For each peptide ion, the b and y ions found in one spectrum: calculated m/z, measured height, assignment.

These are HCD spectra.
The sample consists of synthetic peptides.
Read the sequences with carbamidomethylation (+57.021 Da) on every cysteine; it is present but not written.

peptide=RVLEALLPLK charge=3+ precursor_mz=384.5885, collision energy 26
147.113 / 18 (y1),
179.128 / 7 (y3 2+),
235.670 / 4 (y4 2+),
249.655 / 3 (b4 2+),
256.177 / 13 (b2),
260.197 / 13 (y2),
285.174 / 2 (b5 2+),
292.213 / 1 (y5 2+),
327.731 / 1 (y6 2+),
357.250 / 100 (y3),
369.261 / 33 (b3),
470.334 / 48 (y4),
498.303 / 57 (b4),
569.341 / 83 (b5),
583.418 / 17 (y5),
654.455 / 25 (y6),
682.425 / 66 (b6),
783.497 / 3 (y7),
795.509 / 4 (b7)

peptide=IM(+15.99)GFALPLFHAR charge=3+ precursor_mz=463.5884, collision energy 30
175.119 / 8 (y1),
192.111 / 4 (y3 2+),
246.156 / 8 (y2),
261.127 / 8 (b2),
265.645 / 5 (y4 2+),
318.148 / 2 (b3),
322.187 / 2 (y5 2+),
370.714 / 49 (y6 2+),
383.215 / 25 (y3),
427.256 / 7 (y7 2+),
465.217 / 3 (b4),
530.283 / 51 (y4),
536.254 / 13 (b5),
564.819 / 5 (y10 2+),
643.367 / 19 (y5),
649.338 / 13 (b6),
740.420 / 100 (y6),
853.504 / 9 (y7),
924.541 / 11 (y8)

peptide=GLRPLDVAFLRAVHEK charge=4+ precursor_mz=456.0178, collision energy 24
147.113 / 3 (y1),
164.111 / 1 (b3 2+),
171.113 / 4 (b2),
207.111 / 1 (y3 2+),
247.145 / 1 (y6 3+),
269.179 / 2 (b5 2+),
276.155 / 2 (y2),
326.692 / 8 (b6 2+),
327.214 / 8 (b3),
333.863 / 3 (y8 3+),
357.542 / 7 (y9 3+),
370.214 / 1 (y6 2+),
376.227 / 7 (b7 2+),
390.565 / 6 (y10 3+),
411.745 / 4 (b8 2+),
413.214 / 2 (y3),
424.267 / 1 (b4),
426.756 / 9 (y7 2+),
428.907 / 1 (y11 3+),
498.952 / 2 (y13 3+),
500.290 / 53 (y8 2+),
512.283 / 1 (y4),
535.809 / 100 (y9 2+),
537.351 / 6 (b5),
550.986 / 26 (y14 3+),
585.343 / 27 (y10 2+),
588.681 / 1 (y15 3+),
642.857 / 22 (y11 2+),
652.378 / 49 (b6),
655.391 / 1 (b12 2+),
699.399 / 2 (y12 2+),
747.925 / 1 (y13 2+),
751.446 / 11 (b7),
822.483 / 2 (b8)

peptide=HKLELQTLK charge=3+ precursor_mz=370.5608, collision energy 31
147.113 / 100 (y1),
260.197 / 25 (y2),
266.161 / 30 (b2),
311.190 / 15 (b5 2+),
361.245 / 31 (y3),
425.743 / 8 (b7 2+),
489.303 / 23 (y4),
508.288 / 32 (b4),
602.387 / 15 (y5)

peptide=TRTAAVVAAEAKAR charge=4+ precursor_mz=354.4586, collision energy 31
175.119 / 26 (y1),
223.148 / 7 (y4 2+),
246.156 / 10 (y2),
251.143 / 2 (b5 2+),
258.156 / 5 (b2),
272.496 / 2 (y8 3+),
287.669 / 9 (y5 2+),
323.188 / 42 (y6 2+),
329.198 / 5 (y10 3+),
358.706 / 65 (y7 2+),
359.204 / 32 (b3),
374.251 / 15 (y3),
408.240 / 27 (y8 2+),
430.241 / 32 (b4),
445.288 / 47 (y4),
501.278 / 100 (b5),
574.331 / 39 (y5),
600.346 / 34 (b6),
645.368 / 46 (y6),
716.405 / 36 (y7),
815.473 / 3 (y8)

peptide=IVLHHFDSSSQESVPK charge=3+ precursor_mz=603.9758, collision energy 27
147.113 / 7 (y1),
213.160 / 40 (b2),
244.166 / 73 (y2),
300.684 / 1 (b5 2+),
326.244 / 1 (b3),
343.234 / 4 (y3),
344.187 / 2 (y6 2+),
374.219 / 3 (b6 2+),
387.703 / 5 (y7 2+),
430.266 / 8 (y4),
431.732 / 19 (b7 2+),
463.303 / 2 (b4),
475.248 / 10 (b8 2+),
518.764 / 4 (b9 2+),
559.309 / 12 (y5),
562.280 / 4 (b10 2+),
600.362 / 8 (b5),
605.783 / 1 (y11 2+),
626.309 / 7 (b11 2+),
674.312 / 27 (y12 2+),
687.367 / 11 (y6),
690.831 / 9 (b12 2+),
734.347 / 13 (b13 2+),
742.842 / 22 (y13 2+),
747.430 / 2 (b6),
774.399 / 18 (y7),
783.881 / 5 (b14 2+),
799.384 / 100 (y14 2+),
832.407 / 1 (b15 2+),
848.918 / 33 (y15 2+),
861.431 / 9 (y8),
862.457 / 8 (b7),
948.463 / 12 (y9),
949.489 / 9 (b8),
1036.521 / 3 (b9),
1063.490 / 9 (y10),
1123.553 / 2 (b10),
1210.559 / 6 (y11),
1347.618 / 9 (y12)

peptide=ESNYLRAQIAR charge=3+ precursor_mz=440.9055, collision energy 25
175.119 / 15 (y1),
246.156 / 9 (y2),
357.722 / 55 (y6 2+),
359.240 / 16 (y3),
414.264 / 100 (y7 2+),
495.796 / 54 (y8 2+),
552.817 / 39 (y9 2+),
558.336 / 10 (y5),
596.333 / 23 (y10 2+)